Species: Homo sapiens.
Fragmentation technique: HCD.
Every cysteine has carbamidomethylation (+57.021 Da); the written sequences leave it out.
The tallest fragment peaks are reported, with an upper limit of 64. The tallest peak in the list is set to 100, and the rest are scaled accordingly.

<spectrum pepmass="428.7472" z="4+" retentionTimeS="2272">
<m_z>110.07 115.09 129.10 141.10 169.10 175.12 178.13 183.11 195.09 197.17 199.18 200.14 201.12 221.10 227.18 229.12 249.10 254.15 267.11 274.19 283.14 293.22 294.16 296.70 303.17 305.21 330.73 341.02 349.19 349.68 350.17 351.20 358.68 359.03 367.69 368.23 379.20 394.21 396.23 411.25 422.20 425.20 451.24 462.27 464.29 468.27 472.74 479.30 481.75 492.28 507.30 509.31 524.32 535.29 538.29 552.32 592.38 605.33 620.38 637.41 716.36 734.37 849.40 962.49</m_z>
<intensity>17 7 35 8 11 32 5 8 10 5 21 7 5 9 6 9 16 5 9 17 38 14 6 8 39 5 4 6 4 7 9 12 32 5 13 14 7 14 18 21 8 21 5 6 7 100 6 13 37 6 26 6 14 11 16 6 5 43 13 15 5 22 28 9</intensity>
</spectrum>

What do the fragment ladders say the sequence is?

The precursor appears at m/z 428.7472 with charge 4+; its neutral mass is 1710.960 Da.

y series, C-terminal residue first, counted from water plus a proton (19.018):
y1 175.12: +156.10 = R
y2 274.19: +99.07 = V
y3 411.25: +137.06 = H
y4 468.27: +57.02 = G
y5 605.33: +137.06 = H
y6 734.37: +129.04 = E
y7 849.40: +115.03 = D
y8 962.49: +113.09 = L/I
Taking the last y ion from MH+ leaves 749.48 = a stretch that the mass alone does not identify

With a proton (1.007) as the starting point, the b ladder from the N-terminus reads:
b? 524.32: +523.31 = a stretch that the mass alone does not identify
b? 637.41: +113.09 = L/I

Between the cleavages of b 637.41 and y 962.49, by the precursor mass: 113.07 = L/I

The steps fix (523.31 Da)LLLDEHGHVR, where a mass stands for residues that they leave open. Read L as L or I.

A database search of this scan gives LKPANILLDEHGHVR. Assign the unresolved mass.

523.31: LKPAN, 523.312 by calculation
The whole peptide comes to 1710.953 Da, against 1710.960 measured.

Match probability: 98%
Peak assignments:
468.27  y4
605.33  y5
303.17  y5^2+
283.14  int PAN
481.75  y8^2+
358.68  y6-18^2+
175.12  y1
849.40  y7
507.30  b5-17
734.37  y6
411.25  y3
425.20  y7^2+
199.18  int IL-28
396.23  int PANI
274.19  y2
110.07  imm. H
249.10  int EH-18
538.29  y9^2+
637.41  b6
524.32  b5
367.69  y6^2+
620.38  b6-17
169.10  int PA
195.09  int HG
267.11  int EH
229.12  int LD
962.49  y8
141.10  int PA-28
294.16  int GHV
227.18  int IL
472.74  y8-18^2+
509.31  int PANIL
201.12  int LD-28
716.36  y6-18
451.24  y4-17
254.15  b5-17^2+